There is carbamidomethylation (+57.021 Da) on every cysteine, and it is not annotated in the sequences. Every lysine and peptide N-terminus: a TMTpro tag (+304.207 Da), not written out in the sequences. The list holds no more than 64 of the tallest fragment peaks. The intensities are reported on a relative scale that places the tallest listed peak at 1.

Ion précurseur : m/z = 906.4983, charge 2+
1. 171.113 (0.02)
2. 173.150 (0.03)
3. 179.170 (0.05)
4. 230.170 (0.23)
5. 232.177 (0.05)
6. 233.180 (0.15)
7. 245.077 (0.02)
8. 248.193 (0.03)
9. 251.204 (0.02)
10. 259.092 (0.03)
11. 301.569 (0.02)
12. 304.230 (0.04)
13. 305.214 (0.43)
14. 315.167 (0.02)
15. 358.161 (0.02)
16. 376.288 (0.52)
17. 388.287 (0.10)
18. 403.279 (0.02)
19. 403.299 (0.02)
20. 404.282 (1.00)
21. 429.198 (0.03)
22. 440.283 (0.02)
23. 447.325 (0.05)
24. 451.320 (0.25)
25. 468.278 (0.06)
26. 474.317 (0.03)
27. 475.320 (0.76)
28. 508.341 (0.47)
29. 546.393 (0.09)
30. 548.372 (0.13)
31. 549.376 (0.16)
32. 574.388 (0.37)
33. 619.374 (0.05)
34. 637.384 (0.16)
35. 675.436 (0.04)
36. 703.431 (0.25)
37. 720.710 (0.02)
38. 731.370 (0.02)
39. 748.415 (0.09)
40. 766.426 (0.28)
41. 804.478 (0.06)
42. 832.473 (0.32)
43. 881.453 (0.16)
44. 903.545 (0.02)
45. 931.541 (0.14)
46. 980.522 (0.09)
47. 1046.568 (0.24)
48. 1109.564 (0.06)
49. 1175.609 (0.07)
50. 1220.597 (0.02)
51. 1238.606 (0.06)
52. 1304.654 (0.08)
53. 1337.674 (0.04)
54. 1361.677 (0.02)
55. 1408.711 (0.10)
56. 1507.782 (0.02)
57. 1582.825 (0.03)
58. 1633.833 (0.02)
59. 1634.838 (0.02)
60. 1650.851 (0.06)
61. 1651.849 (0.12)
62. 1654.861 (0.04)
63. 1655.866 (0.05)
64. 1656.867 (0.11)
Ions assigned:
m/z 451.320: y1
m/z 508.341: y2
m/z 637.384: y3
m/z 766.426: y4
m/z 881.453: y5
m/z 980.522: y6
m/z 1109.564: y7
m/z 1238.606: y8
m/z 1337.674: y9
m/z 1408.711: y10
m/z 404.282: b1
m/z 475.320: b2
m/z 574.388: b3
m/z 703.431: b4
m/z 832.473: b5
m/z 931.541: b6
m/z 1046.568: b7
m/z 1175.609: b8
m/z 1304.654: b9
m/z 1361.677: b10
m/z 619.374: y3-H2O
m/z 748.415: y4-H2O
m/z 1220.597: y8-H2O
m/z 376.288: a1
m/z 447.325: a2
m/z 546.393: a3
m/z 675.436: a4
m/z 804.478: a5
m/z 903.545: a6
m/z 171.113: internal-AV
m/z 245.077: internal-DE
m/z 259.092: internal-EE
m/z 358.161: internal-VEE
m/z 429.198: internal-AVEE
m/z 305.214: intact tag
Top hit: VAVEEVDEEGK (prob. 99%)
Mods: only the fixed ones
Chemical formula: C66[13C]14H132N14[15N]4O28
Theoretical neutral mass: 1810.9810 Da
Precursor mass error: +0.6 ppm
Intensity explained: 79%
Bond coverage: 10 of 10
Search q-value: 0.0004
Stretches of unproven order: none

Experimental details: Sample source (organism): Rattus norvegicus. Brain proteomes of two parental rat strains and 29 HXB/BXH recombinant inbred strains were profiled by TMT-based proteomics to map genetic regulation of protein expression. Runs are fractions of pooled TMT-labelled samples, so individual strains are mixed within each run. Experimental condition: material: whole brain. Peptides were generated by digestion with trypsin. Instrument = Orbitrap Fusion; fragmentation = HCD.